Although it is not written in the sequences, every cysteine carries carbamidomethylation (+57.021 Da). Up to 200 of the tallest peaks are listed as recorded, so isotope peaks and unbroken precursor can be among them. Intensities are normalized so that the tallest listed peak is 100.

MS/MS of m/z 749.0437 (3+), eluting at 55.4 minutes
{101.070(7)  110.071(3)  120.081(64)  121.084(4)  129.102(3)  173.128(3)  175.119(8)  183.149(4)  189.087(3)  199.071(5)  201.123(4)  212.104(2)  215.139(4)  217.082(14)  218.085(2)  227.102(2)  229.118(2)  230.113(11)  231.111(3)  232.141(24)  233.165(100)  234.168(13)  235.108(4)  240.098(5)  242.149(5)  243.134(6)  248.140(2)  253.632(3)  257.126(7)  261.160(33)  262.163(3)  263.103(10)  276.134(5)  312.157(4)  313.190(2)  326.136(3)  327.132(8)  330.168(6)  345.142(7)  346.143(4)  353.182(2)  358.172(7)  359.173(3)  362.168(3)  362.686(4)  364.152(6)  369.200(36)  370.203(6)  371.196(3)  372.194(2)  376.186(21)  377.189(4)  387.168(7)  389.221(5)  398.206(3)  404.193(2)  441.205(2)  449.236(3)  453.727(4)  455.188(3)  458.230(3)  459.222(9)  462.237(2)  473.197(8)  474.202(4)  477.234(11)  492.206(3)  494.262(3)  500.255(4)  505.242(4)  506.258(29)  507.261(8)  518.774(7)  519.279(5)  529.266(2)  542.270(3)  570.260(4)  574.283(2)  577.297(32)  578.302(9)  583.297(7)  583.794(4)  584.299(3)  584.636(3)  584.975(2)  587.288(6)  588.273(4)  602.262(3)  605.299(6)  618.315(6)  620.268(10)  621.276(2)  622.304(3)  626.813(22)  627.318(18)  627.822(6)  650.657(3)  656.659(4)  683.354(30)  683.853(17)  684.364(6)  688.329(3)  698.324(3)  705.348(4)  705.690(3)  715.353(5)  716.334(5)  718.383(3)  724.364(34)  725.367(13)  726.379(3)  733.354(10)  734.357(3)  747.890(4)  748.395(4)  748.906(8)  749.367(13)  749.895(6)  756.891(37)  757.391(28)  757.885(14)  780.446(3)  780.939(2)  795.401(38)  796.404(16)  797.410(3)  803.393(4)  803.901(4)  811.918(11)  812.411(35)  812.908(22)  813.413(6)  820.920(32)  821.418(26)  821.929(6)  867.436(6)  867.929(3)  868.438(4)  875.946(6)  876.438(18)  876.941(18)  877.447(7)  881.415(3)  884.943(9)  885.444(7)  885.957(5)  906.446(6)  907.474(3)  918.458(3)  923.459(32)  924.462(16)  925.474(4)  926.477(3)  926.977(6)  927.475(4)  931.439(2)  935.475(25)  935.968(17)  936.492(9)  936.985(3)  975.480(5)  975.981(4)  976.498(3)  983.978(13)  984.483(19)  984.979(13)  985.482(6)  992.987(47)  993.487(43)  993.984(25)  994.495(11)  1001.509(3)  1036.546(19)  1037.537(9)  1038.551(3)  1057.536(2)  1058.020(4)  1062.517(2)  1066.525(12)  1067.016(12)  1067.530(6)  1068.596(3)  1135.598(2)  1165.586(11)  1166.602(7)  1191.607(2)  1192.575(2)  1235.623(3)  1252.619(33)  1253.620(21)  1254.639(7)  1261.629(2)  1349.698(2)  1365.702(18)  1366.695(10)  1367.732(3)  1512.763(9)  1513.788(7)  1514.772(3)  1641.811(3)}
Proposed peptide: LFDTQQFLSELQAFAHHGR - very high
Mods: none; Error: +0.7 ppm; Stretches of unproven order: none
Interpreted peaks:
175.119 y1
232.141 y2
369.200 y3
506.258 y4
253.632 y4^2
577.297 y5
724.364 y6
362.686 y6^2
795.401 y7
398.206 y7^2
923.459 y8
462.237 y8^2
1036.546 y9
518.774 y9^2
1165.586 y10
583.297 y10^2
1252.619 y11
626.813 y11^2
1365.702 y12
683.354 y12^2
1512.763 y13
756.891 y13^2
820.920 y14^2
884.943 y15^2
935.475 y16^2
992.987 y17^2
1066.525 y18^2
261.160 b2
376.186 b3
477.234 b4
605.299 b5
733.354 b6
811.918 y14-18^2
812.411 y14-17^2
875.946 y15-18^2
876.438 y15-17^2
983.978 y17-18^2
984.483 y17-17^2
358.172 b3-18
459.222 b4-18
587.288 b5-18
588.273 b5-17
1062.517 b9-18
233.165 a2
173.128 int LS-28
189.087 int DT-28
199.071 int DT-18
201.123 int LS
212.104 int TQ-18
215.139 int EL-28
217.082 int DT
230.113 int TQ
235.108 int FD-28
242.149 int LQ
243.134 int EL
248.140 int QF-28
257.126 int QQ
263.103 int FD
276.134 int QF
312.157 int LSE-18
327.132 int DTQ-18
330.168 int LSE
345.142 int DTQ
346.143 int FDT-18
364.152 int FDT
389.221 int QFL
404.193 int QQF
473.197 int DTQQ
492.206 int FDTQ
505.242 int TQQF
101.070 immonium Q
110.071 immonium H
120.081 immonium F
121.084 immonium F+i
218.085 int DT+i
234.168 a2+i
262.163 b2+i
359.173 b3-18+i
370.203 y3+i
377.189 b3+i
474.202 int DTQQ+i
507.261 y4+i
519.279 y9^2+i
578.302 y5+i
583.794 y10^2+i
584.299 y10^2+2i
627.318 y11^2+i
627.822 y11^2+2i
683.853 y12^2+i
725.367 y6+i
734.357 b6+i
757.391 y13^2+i
796.404 y7+i
797.410 y7+2i
812.908 y14-17^2+i
813.413 y14-17^2+2i
821.418 y14^2+i
876.941 y15-17^2+i
877.447 y15-17^2+2i
885.444 y15^2+i
924.462 y8+i
925.474 y8+2i
926.477 y8+3i
935.968 y16^2+i
984.979 y17-17^2+i
985.482 y17-17^2+2i
993.487 y17^2+i
993.984 y17^2+2i
1253.620 y11+i
1366.695 y12+i

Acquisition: Tandem mass spectra were obtained by HCD. The peptides are synthetic standards.